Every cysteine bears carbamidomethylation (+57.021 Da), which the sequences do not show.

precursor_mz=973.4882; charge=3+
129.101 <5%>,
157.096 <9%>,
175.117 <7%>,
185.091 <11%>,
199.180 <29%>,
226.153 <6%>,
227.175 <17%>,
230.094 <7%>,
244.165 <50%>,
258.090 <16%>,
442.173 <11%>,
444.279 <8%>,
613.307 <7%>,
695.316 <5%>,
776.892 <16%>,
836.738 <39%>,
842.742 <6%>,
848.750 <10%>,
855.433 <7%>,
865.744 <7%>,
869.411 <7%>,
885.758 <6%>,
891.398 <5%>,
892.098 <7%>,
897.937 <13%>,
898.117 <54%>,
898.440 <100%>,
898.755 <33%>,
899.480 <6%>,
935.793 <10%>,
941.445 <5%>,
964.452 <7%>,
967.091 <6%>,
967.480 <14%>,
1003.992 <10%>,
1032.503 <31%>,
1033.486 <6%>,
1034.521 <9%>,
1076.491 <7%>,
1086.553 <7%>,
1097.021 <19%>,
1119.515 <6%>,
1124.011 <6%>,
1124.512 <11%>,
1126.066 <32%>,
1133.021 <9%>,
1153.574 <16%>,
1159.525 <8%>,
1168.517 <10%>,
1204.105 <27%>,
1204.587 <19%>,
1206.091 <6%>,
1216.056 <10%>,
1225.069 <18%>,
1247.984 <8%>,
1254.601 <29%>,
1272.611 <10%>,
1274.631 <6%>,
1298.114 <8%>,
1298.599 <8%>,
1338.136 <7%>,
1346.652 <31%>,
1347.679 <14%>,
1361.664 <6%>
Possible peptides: {"ILPSPCPSPHSQKQSSTSTPLEDSIPK": "90%"}
Molecular formula: C125H204N34O44S; Monoisotopic mass: 2917.4491 Da; Precursor mass error: -2.2 ppm; Matched intensity: 32%; Backbone bonds with an ion: 11 of 26; Order not shown by the fragments: P7-H10, S11-Q14, S16-D23, S24-I25, P26-K27
Peak identities:
129.101 <5%> [y1-H2O],
157.096 <9%> [unknown],
175.117 <7%> [unknown],
185.091 <11%> [unknown],
199.180 <29%> [a2],
226.153 <6%> [y2-H2O],
227.175 <17%> [b2],
230.094 <7%> [unknown],
244.165 <50%> [y2],
258.090 <16%> [unknown],
442.173 <11%> [internal PSPC],
444.279 <8%> [y4],
613.307 <7%> [unknown],
695.316 <5%> [unknown],
776.892 <16%> [unknown],
836.738 <39%> [unknown],
842.742 <6%> [unknown],
848.750 <10%> [unknown],
855.433 <7%> [unknown],
865.744 <7%> [y24³⁺],
869.411 <7%> [unknown],
885.758 <6%> [unknown],
891.398 <5%> [unknown],
892.098 <7%> [unknown],
897.937 <13%> [unknown],
898.117 <54%> [unknown],
898.440 <100%> [unknown],
898.755 <33%> [unknown],
899.480 <6%> [unknown],
935.793 <10%> [y26³⁺],
941.445 <5%> [unknown],
964.452 <7%> [unknown],
967.091 <6%> [unknown],
967.480 <14%> [parent-H2O³⁺],
1003.992 <10%> [unknown],
1032.503 <31%> [unknown],
1033.486 <6%> [unknown],
1034.521 <9%> [unknown],
1076.491 <7%> [unknown],
1086.553 <7%> [b10],
1097.021 <19%> [unknown],
1119.515 <6%> [unknown],
1124.011 <6%> [unknown],
1124.512 <11%> [unknown],
1126.066 <32%> [y21²⁺],
1133.021 <9%> [unknown],
1153.574 <16%> [unknown],
1159.525 <8%> [unknown],
1168.517 <10%> [unknown],
1204.105 <27%> [unknown],
1204.587 <19%> [unknown],
1206.091 <6%> [y22²⁺],
1216.056 <10%> [unknown],
1225.069 <18%> [unknown],
1247.984 <8%> [unknown],
1254.601 <29%> [y23²⁺],
1272.611 <10%> [b24-H2O²⁺],
1274.631 <6%> [y12],
1298.114 <8%> [y24²⁺],
1298.599 <8%> [unknown],
1338.136 <7%> [b25²⁺],
1346.652 <31%> [y25²⁺],
1347.679 <14%> [unknown],
1361.664 <6%> [y13]

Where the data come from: Recorded for this sample: run type: standard. Precursors were fragmented using HCD. Sample: chemically synthesised peptides.